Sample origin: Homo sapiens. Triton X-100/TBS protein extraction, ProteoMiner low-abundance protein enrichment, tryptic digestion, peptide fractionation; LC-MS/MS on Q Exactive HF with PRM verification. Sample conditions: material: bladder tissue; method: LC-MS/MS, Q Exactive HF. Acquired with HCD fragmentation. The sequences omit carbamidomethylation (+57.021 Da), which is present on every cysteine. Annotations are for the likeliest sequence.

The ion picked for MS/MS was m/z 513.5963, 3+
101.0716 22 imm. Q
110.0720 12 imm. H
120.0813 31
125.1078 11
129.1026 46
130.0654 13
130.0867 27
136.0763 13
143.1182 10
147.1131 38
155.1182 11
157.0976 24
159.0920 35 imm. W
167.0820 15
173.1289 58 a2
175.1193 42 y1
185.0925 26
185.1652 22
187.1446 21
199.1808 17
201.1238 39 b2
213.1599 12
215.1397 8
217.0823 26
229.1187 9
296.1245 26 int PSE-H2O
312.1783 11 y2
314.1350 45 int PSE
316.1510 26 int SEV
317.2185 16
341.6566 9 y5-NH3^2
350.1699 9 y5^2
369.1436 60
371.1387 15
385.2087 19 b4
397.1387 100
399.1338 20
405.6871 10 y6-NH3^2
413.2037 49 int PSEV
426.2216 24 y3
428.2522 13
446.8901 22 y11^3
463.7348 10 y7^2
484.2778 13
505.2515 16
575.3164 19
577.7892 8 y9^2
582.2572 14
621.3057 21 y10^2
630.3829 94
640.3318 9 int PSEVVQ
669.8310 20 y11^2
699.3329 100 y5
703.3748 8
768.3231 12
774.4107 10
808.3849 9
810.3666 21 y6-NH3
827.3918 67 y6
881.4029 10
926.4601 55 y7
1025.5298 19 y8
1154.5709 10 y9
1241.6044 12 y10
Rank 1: LSPSEVVQWSNHR 0.99
Modified residues: none
Chemical formula: C67H103N21O21
From protein: Liprin-beta-2 (PPFIBP2, Q8ND30)
Taxon: Homo sapiens
Precursor neutral mass: 1537.767 Da
Order taken from the database: L1-S2, W9-S10